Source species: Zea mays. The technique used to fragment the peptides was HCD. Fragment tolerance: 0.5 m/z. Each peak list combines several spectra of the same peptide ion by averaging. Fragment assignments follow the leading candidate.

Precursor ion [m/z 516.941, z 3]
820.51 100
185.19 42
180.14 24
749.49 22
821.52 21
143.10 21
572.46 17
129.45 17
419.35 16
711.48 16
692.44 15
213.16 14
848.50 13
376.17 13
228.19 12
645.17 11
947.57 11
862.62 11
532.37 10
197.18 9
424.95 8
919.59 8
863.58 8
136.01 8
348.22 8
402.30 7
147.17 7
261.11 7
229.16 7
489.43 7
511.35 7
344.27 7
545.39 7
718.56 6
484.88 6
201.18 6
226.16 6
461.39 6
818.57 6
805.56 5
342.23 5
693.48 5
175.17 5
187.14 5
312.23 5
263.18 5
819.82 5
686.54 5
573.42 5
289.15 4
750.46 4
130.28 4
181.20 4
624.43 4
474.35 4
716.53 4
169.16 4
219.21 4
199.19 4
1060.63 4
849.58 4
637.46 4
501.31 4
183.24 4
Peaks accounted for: [(147.17, "y1"), (511.35, "y4"), (624.43, "y5"), (711.48, "y6"), (848.50, "y7"), (424.95, "y7++"), (947.57, "y8"), (474.35, "y8++"), (1060.63, "y9"), (718.56, "y12++"), (376.17, "b3"), (489.43, "b4"), (342.23, "b6-H2O++"), (820.51, "b7-H2O"), (645.17, "y11++ or b11++"), (821.52, "b7-H2O iso1"), (849.58, "y7 iso1")]
Peptide matches:
* LM[Oxidation]DLIVHSLYSNK (0.99)
PTMs: oxidation on M2 | Molecular formula: C69H113N17O21S | Calculated monoisotopic mass: 1547.8018 Da | Bond coverage: 9 of 12